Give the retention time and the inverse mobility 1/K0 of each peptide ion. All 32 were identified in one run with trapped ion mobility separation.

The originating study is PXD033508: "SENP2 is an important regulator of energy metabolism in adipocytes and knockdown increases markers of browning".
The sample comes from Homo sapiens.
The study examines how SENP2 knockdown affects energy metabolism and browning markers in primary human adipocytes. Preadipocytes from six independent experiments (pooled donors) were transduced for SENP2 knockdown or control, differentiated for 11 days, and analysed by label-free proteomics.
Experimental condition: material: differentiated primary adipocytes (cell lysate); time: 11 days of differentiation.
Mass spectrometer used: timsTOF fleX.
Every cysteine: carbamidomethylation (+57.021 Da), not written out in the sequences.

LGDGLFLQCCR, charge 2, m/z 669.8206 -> 1/K0 0.931, RT 39.2 min
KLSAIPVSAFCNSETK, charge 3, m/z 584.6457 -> 1/K0 0.825, RT 29.7 min
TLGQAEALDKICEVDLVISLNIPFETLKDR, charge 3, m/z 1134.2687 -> 1/K0 1.305, RT 79.3 min
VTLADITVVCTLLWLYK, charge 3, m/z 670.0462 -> 1/K0 0.896, RT 81.1 min
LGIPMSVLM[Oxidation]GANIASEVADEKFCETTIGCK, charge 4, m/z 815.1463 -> 1/K0 0.976, RT 77.2 min
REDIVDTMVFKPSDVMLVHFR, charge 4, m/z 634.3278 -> 1/K0 0.886, RT 59.8 min
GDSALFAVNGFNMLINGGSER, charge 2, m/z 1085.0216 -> 1/K0 1.165, RT 76.9 min
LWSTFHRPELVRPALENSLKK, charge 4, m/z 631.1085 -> 1/K0 0.916, RT 31.3 min
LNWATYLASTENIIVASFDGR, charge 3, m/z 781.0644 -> 1/K0 0.985, RT 80.8 min
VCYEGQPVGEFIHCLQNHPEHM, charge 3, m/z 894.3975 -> 1/K0 0.969, RT 50.6 min
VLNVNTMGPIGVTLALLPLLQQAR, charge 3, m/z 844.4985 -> 1/K0 1.071, RT 80.9 min
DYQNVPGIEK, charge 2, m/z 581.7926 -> 1/K0 0.882, RT 15.8 min
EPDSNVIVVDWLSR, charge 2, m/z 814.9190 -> 1/K0 1.031, RT 65.3 min
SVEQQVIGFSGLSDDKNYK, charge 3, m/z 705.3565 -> 1/K0 0.954, RT 40.4 min
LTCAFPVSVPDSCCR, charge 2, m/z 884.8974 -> 1/K0 1.056, RT 36.7 min
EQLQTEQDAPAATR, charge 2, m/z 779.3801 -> 1/K0 0.979, RT 6.3 min
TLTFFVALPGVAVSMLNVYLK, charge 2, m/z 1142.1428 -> 1/K0 1.292, RT 81.2 min
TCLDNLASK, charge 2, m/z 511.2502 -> 1/K0 0.837, RT 10.0 min
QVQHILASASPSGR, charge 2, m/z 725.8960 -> 1/K0 0.980, RT 7.5 min
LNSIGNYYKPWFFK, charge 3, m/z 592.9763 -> 1/K0 0.848, RT 55.6 min
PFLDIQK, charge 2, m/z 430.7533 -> 1/K0 0.762, RT 28.4 min
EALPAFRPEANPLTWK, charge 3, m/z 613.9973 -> 1/K0 0.786, RT 49.2 min
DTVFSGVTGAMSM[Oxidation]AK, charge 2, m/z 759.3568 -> 1/K0 1.015, RT 39.9 min
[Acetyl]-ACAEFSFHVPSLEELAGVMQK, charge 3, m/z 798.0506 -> 1/K0 1.017, RT 79.7 min
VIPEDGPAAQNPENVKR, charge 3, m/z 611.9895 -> 1/K0 0.814, RT 7.6 min
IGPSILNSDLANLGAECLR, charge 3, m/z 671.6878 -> 1/K0 0.903, RT 64.1 min
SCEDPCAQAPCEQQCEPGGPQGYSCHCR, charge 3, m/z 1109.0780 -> 1/K0 0.987, RT 9.8 min
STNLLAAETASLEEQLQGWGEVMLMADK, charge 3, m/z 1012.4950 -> 1/K0 1.168, RT 81.0 min
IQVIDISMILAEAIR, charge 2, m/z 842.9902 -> 1/K0 1.069, RT 80.5 min
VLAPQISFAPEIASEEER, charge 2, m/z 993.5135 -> 1/K0 1.124, RT 52.1 min
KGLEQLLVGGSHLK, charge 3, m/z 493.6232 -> 1/K0 0.795, RT 31.9 min
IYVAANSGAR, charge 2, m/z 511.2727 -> 1/K0 0.816, RT 5.8 min